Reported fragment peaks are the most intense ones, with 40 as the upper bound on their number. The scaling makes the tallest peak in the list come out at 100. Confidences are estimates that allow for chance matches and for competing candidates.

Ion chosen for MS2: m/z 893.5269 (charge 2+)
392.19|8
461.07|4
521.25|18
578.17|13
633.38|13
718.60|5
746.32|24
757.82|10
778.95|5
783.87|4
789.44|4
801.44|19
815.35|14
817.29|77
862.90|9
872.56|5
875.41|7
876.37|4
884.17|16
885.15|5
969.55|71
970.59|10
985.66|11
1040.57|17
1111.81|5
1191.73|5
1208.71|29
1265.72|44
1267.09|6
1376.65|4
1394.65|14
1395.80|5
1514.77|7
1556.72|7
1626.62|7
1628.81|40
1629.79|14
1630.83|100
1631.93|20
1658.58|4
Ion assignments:
y4: 801.44
y5: 872.56
y6: 969.55
y7: 1040.57
y8: 1111.81
y9: 1208.71
y10: 1265.72
y10 2+: 633.38
y11: 1394.65
b1: 392.19
b2: 521.25
b3: 578.17
b5: 746.32
b6: 817.29
b10: 1514.77
b10 2+: 757.82
y9-NH3: 1191.73
y11-H2O: 1376.65
a6: 789.44
precursor-H2O 2+: 884.17
y6 M+1: 970.59
y11 M+1: 1395.80
First choice: [TMTpro]-SEGPAAPAPK[TMTpro]PR
Reliability: confident
Theoretical neutral mass: 1785.0394 Da
Precursor error: -0.1 ppm
Matched intensity: 61%
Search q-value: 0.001
Species: Homo sapiens

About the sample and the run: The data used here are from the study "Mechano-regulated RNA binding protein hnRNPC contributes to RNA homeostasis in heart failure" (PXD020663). The sample was taken from Homo sapiens. The study asks how extracellular matrix remodelling in heart failure changes the RNA-binding protein hnRNPC, its localisation to the sarcomeric Z-disk, and alternative splicing. The proteomics part uses hnRNPC immunoprecipitation and TMT-labelled quantitative proteomics. The protein sample was treated with trypsin for digestion. Spectra were recorded on Orbitrap Fusion Lumos using CID fragmentation. Fragment tolerance: 0.5 m/z.